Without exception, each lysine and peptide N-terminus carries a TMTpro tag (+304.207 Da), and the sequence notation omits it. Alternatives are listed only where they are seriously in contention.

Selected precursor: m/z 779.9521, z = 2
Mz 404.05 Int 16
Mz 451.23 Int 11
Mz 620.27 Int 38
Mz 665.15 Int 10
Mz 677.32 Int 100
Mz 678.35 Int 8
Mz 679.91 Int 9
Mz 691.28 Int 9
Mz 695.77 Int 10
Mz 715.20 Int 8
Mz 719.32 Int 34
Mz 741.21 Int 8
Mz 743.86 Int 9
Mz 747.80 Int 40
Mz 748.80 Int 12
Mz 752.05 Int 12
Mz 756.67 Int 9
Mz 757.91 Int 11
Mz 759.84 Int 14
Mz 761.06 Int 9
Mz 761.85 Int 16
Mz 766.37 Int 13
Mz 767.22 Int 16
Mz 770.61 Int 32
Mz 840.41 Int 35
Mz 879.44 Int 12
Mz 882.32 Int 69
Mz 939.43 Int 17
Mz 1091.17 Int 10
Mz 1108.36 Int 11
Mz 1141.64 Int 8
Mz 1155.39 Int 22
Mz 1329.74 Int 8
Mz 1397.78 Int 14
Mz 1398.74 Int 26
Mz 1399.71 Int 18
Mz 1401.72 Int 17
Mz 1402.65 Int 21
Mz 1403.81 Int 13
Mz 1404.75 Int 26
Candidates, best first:
  VSEVYPEK [99%]
Precursor mass error: -0.2 ppm
Protein: Solute carrier family 2, facilitated glucose transporter member 5 (SLC2A5, P22732)
Position in protein: 481-488
Neutral mass: 1557.890 Da
Ions assigned: 404.05: b1, 451.23: y1, 620.27: b3, 677.32: y3, 678.35: y3 13C, 719.32: b4, 770.61: parent-H2O++, 840.41: y4, 882.32: b5, 939.43: y5, 1108.36: b7, 1155.39: y7

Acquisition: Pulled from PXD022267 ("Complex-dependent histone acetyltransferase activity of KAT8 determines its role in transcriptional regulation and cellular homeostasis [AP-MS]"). Origin (species): Homo sapiens. Anti-FLAG M2 immunoprecipitation from THP-1 lysates, on-bead LysC/trypsin digestion, TMTpro 16-plex labelling, high-pH reversed-phase fractionation into superfractions; nanoAcquity UPLC, 50 cm EasySpray column, Orbitrap Fusion Lumos SPS-MS3. Enzymatic digestion was performed using trypsin. Fragmentation was carried out by CID, with Orbitrap Fusion Lumos as the instrument. Fragment m/z values are accurate only to about 0.5.